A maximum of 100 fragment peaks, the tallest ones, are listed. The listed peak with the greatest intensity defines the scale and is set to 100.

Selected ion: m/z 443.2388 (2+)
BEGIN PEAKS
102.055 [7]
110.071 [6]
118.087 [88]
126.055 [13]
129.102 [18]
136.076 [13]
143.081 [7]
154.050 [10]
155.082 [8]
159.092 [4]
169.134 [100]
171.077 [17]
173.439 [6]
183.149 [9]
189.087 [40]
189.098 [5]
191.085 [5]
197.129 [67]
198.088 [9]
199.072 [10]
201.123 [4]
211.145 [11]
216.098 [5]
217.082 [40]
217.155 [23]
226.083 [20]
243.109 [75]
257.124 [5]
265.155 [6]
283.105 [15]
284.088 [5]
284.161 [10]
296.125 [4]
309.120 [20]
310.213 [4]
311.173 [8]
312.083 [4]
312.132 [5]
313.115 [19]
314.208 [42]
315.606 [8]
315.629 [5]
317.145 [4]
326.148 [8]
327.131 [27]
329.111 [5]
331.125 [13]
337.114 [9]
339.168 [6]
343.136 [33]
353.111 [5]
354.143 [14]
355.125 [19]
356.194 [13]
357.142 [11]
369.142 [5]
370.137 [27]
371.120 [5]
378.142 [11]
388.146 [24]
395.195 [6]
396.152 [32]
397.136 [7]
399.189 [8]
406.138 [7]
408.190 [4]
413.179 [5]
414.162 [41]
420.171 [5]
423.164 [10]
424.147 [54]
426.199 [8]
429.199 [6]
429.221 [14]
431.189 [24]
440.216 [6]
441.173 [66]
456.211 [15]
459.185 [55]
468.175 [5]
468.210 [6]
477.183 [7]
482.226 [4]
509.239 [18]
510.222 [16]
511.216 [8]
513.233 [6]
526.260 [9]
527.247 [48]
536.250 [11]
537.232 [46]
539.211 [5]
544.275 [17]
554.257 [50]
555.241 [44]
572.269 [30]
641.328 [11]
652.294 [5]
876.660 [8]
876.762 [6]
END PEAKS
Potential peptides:
  SENGALPVV, probability 99%
Modifications: none
Calculated mass: 884.4603 Da
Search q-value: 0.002
Protein: Exosome complex component CSL4 (EXOSC1, Q9Y3B2)
Residues: 45-53
Species: Homo sapiens
Measured neutral mass: 884.463 Da
Order not fixed by the main ion series: S1-E2
Ions assigned: imm E (102.055), y(1)+ (118.087), a(2)+ (189.087), b(2)-H2O+ (199.072), b(2)+ (217.082), y(2)+ (217.155), int NGA (243.109), int LPV (310.213), b(3)-H2O+ (313.115), y(3)+ (314.208), b(3)+ (331.125), int NGAL (356.194), b(4)-H2O+ (370.137), b(4)-NH3+ (371.120), b(4)+ (388.146), a(5)+ (431.189), b(5)-H2O+ (441.173), b(5)+ (459.185), a(6)+ (544.275), b(6)-H2O+ (554.257), b(6)-NH3+ (555.241), b(6)+ (572.269), b(7)-NH3+ (652.294)

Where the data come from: Species of origin: Homo sapiens. The workflow contained no protease digestion step. Instrument = Orbitrap Fusion.